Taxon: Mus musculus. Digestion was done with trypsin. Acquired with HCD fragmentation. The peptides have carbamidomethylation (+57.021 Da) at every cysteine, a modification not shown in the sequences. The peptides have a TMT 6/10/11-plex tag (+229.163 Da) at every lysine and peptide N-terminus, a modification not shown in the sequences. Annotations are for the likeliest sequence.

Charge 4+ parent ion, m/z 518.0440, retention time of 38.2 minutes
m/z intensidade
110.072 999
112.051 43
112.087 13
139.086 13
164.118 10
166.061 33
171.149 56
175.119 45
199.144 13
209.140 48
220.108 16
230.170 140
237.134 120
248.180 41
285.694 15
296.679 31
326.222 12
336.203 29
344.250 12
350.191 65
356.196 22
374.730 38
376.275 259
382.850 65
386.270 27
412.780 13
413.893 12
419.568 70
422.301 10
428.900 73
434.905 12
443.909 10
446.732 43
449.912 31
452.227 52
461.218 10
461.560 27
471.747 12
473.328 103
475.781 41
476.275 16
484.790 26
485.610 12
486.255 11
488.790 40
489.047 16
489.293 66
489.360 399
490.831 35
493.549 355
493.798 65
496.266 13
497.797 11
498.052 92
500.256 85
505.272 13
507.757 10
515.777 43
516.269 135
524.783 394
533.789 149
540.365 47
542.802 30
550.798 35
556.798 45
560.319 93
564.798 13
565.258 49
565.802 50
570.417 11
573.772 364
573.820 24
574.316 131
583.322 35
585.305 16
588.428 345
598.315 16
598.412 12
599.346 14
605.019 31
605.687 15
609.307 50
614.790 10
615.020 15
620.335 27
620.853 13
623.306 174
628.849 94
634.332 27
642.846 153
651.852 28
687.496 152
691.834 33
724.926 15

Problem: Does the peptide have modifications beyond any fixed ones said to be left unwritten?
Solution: Yes, it has phosphorylation on S4.

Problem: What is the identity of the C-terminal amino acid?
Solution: That is lysine (K).

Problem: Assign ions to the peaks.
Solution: imm H (110.07), imm R-NH3 (112.09), internal-VV-CO (171.15), internal-VV (199.14), internal-VH-CO (209.14), tag ion (230.17), internal-VH (237.13), internal-VHV (336.20), y4++ (344.25), b4-H3PO4++ (374.73), y1 (376.28), b7+++ (382.85), b1 (386.27), y5++ (412.78), b5++ (452.23), b9+++ (461.56), y2 (489.36), parent-H3PO4++++ (493.55), parent-H3PO4++++ iso1 (493.80), b7-H3PO4++ (524.78), b7-NH3++ (565.26), y3-H2O (570.42), b7++ (573.77), b8-H3PO4++ (574.32), y3 (588.43), b8-NH3++ (614.79), b8++ (623.31), b9-H3PO4++ (642.85), y4 (687.50), b9++ (691.83)

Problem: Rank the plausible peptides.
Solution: RRHS[Phospho]GQDVHVVLK (prob. 99%)

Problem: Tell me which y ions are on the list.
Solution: y1, y2, y3, y4 and y5.

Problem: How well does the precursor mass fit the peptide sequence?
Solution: The mass error is +0.4 ppm, as the calculated m/z is 518.0438.

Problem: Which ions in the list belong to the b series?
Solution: b1, b5, b7, b8 and b9.

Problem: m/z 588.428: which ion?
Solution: m/z: 588.428 | Ion: y3 | Description: the last 3 residues (VLK), charge 1+